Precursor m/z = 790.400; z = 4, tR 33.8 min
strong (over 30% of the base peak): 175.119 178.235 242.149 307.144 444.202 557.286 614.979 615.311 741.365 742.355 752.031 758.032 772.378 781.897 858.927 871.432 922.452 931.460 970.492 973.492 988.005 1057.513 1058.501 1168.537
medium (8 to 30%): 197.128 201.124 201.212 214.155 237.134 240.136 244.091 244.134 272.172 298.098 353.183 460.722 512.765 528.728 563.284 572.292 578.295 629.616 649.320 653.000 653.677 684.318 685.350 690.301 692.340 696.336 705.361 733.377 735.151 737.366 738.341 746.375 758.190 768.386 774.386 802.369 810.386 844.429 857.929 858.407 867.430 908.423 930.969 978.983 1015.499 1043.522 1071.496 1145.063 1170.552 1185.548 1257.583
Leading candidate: QLQQQREEKEQHGLQLQGEVSQLHC[Carbamidomethyl]K, firm, 99%
PTMs: carbamidomethylation on C25
Chemical formula: C131H216N44O45S
Calculated mass: 3157.5687 Da
Intensity explained: 41%
Bonds covered: 15 of 25
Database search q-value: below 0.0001
Taxon: Mus musculus
Fragment ions: y6 = 772.378; y9 = 1057.513; b15-NH3 2+ = 922.452; y3 = 444.202; y16 2+ = 931.460; y10-NH3 = 1168.537; y4 = 557.286; y7 = 871.432; b2 = 242.149; y2 = 307.144; b12 2+ = 781.897; y15-NH3 2+ = 858.927; b14 3+ = 578.295; y15 2+ = 867.430; b16-NH3 2+ = 978.983; a2 = 214.155; y10 = 1185.548; b15 2+ = 930.969; b14-H2O 2+ = 857.929; b3-NH3 = 353.183; y5 = 685.350; b13 2+ = 810.386; b10 2+ = 649.320; int(HC[Carbamidomethyl]) = 298.098

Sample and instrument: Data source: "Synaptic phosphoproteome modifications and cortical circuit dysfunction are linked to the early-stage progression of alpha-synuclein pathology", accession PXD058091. The biological material was derived from Mus musculus. Experimental condition: strain: C57; material: sensorimotor cortex homogenate; treatment: alpha-synuclein preformed fibrils; time: 3 months post-injection; extract: phosphopeptide enrichment (PolyMAC). Proteolysis was carried out with trypsin. Run on Orbitrap Fusion Lumos, fragmented with HCD.